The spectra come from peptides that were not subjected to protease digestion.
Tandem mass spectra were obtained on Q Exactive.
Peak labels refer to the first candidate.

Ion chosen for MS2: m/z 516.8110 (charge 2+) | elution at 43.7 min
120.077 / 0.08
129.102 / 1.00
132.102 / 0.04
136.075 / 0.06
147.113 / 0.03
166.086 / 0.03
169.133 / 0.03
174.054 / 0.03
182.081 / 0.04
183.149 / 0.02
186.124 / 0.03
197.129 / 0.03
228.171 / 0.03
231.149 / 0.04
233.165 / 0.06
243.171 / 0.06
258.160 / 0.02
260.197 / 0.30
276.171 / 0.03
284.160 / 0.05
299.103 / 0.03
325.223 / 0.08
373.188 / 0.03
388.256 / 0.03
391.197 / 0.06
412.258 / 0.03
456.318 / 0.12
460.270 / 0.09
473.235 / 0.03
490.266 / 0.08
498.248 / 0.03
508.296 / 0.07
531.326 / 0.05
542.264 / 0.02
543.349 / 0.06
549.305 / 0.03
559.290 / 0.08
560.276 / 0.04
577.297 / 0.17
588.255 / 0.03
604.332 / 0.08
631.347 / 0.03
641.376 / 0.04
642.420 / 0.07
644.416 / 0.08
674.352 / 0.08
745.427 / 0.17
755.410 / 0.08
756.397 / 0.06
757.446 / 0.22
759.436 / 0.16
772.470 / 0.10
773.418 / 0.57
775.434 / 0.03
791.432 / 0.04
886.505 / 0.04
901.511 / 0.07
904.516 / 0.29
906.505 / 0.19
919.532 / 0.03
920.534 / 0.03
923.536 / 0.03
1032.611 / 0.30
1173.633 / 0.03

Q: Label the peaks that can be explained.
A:
132.10 y1 +I
260.20 y2 +K
456.32 y4 +PV
543.35 y5 +S
642.42 y6 +V
757.45 y7 +D
904.52 y8 +F
276.17 b2 +KF
391.20 b3 +D
490.27 b4 +V
577.30 b5 +S
674.35 b6 +P
773.42 b7 +V
901.51 b8 +K
243.17 y2-NH3
886.51 y8-H2O
258.16 b2-H2O
373.19 b3-H2O
473.24 b4-NH3
559.29 b5-H2O
560.28 b5-NH3
755.41 b7-H2O
756.40 b7-NH3
549.31 a5
745.43 a7
508.30 precursor-NH3^2+
1032.61 precursor
169.13 internal PV-CO
197.13 internal PV
228.17 internal VK
284.16 internal VSP
325.22 internal PVK
412.26 internal SPVK

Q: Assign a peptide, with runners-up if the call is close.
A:
1. KFDVSPVKI, probability 99%